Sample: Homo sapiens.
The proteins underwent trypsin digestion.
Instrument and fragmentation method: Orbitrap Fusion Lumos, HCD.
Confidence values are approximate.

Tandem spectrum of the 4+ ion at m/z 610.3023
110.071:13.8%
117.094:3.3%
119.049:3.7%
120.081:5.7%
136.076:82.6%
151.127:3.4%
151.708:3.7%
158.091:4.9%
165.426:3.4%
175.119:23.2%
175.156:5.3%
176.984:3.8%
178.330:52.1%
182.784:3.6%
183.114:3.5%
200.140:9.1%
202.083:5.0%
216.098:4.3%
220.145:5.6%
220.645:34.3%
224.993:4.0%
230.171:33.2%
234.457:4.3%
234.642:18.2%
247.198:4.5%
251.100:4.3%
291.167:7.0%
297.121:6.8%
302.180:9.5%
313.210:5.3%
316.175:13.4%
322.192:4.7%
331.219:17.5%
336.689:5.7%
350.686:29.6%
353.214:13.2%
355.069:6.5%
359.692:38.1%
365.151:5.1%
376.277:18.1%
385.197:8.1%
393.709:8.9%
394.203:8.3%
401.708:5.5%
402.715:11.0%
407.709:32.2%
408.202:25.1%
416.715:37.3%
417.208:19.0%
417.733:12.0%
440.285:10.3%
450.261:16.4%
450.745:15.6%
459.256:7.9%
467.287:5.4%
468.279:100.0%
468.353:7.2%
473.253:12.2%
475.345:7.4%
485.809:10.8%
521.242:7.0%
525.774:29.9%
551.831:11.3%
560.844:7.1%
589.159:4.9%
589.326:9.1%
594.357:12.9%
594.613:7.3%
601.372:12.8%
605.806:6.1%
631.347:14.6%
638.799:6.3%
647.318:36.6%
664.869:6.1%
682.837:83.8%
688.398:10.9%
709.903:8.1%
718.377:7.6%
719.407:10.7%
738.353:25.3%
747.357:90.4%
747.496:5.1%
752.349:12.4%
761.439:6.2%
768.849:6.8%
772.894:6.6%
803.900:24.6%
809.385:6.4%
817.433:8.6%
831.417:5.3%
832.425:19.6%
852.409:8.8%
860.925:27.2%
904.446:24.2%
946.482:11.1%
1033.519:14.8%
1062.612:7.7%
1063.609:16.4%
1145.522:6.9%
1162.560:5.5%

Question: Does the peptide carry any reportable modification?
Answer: Yes. Present: a TMT 6/10/11-plex tag on the N-terminus.

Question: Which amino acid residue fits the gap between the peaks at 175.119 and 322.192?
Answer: Here the gap is 147.073, a match for phenylalanine (F) with its residue mass of 147.068.

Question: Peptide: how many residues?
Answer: 18 residues.

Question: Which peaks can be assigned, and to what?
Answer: y1 +R at 175.119, y2 +F at 322.192, y5(2+) +VRQ at 353.214, y6(2+) +E at 417.733, y8(2+) +SE at 525.774, y10(2+) +NE at 647.318, y11(2+) +A at 682.837, y12(2+) +E at 747.357, y13(2+) +I at 803.900, y14(2+) +N at 860.925, y15(2+) +S at 904.446, b1 +[TMT6plex]-T at 331.219, b2 +H at 468.279, b2(2+) at 234.642, b3 +Y at 631.347, b3(2+) at 316.175, b4 +S at 718.377, b4(2+) at 359.692, b5 +N at 832.425, b5(2+) at 416.715, b6(2+) +I at 473.253, b11(2+) at 738.353, y1-17 at 158.091, y4-17 at 589.326, y5-17 at 688.398, y6-17 at 817.433, y7-17 at 946.482, y8-17 at 1033.519, y9-17 at 1162.560, y10-17(2+) at 638.799, y14-17(2+) at 852.409, b2-18 at 450.261, b4-18(2+) at 350.686, b5-18(2+) at 407.709, b5-17(2+) at 408.202, a2 at 440.285, parent-18(4+) at 605.806, SN internal at 202.083, H immonium at 110.071, F immonium at 120.081, Y immonium at 136.076, tag ion at 230.171

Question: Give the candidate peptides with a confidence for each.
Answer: [TMT6plex]-THYSNIEANESEEVRQFR
ID confidence: almost certain, 99%

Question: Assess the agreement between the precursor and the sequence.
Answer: The error is -1.0 ppm, given a calculated m/z of 610.3029.

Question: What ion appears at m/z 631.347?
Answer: The signal at m/z 631.347 is annotated b3: the first 3 residues (THY), charge 1+.